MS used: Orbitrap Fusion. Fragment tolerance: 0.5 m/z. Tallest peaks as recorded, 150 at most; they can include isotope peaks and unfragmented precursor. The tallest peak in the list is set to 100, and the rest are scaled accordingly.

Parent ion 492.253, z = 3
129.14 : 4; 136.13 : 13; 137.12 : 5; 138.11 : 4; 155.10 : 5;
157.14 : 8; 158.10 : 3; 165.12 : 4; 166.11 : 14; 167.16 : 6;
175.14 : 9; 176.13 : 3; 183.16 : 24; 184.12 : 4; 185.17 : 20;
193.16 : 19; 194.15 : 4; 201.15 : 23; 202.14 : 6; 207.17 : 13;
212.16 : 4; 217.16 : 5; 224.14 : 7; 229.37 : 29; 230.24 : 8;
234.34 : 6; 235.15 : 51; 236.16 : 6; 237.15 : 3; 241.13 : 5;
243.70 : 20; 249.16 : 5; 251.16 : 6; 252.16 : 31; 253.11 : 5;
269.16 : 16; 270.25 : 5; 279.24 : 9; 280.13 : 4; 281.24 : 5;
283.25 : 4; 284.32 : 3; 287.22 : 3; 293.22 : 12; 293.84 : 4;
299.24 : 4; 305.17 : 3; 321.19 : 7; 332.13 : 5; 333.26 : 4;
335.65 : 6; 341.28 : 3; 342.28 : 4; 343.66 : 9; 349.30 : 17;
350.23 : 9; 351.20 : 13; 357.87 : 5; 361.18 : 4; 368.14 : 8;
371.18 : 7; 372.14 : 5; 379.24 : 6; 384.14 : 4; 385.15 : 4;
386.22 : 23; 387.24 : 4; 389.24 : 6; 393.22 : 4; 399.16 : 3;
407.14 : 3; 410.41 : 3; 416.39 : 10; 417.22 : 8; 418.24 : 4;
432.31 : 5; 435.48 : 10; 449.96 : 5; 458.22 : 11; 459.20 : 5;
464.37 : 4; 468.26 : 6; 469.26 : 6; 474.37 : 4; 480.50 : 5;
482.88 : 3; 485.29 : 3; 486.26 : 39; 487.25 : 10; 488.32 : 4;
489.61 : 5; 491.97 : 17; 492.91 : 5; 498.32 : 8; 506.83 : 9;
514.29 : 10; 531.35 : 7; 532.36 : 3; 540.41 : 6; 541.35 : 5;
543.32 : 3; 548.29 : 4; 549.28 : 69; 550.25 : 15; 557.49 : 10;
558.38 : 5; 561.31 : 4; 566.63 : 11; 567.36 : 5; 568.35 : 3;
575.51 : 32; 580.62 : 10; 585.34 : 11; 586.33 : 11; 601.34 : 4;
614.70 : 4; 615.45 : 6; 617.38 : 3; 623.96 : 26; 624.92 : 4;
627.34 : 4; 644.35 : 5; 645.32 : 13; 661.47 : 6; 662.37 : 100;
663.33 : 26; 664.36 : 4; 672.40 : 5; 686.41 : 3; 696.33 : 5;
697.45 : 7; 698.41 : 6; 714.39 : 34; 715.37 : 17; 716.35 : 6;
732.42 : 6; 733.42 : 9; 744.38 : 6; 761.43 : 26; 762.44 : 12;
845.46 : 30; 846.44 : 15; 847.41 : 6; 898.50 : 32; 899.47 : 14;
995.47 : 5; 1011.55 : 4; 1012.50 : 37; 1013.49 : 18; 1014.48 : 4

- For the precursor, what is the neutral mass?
  Taking the proton mass 1.00728 off the m/z and then multiplying by 3 gives 1473.737 Da.

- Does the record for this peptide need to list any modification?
  Yes; a heavy SILAC label on R12.

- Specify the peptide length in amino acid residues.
  It has 12 residues.

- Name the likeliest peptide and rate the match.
  LDPHNHVLYSNR[Label:13C(6)15N(4)] 99%

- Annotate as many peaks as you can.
  185.17 (y1+ +R[Label:13C(6)15N(4)]); 299.24 (y2+ +N); 386.22 (y3+ +S); 549.28 (y4+ +Y); 662.37 (y5+ +L); 761.43 (y6+ +V); 898.50 (y7+ +H); 1012.50 (y8+ +N); 506.83 (y8++); 575.51 (y9++ +H); 623.96 (y10++ +P); 714.39 (b6+); 645.32 (y5-NH3+); 201.15 (a2+); 486.26 (parent-H2O+++); 136.13 (Imm-Y); 387.24 (y3+ 13C); 550.25 (y4+ 13C); 663.33 (y5+ 13C); 715.37 (b6+ 13C); 762.44 (y6+ 13C); 899.47 (y7+ 13C); 1013.49 (y8+ 13C)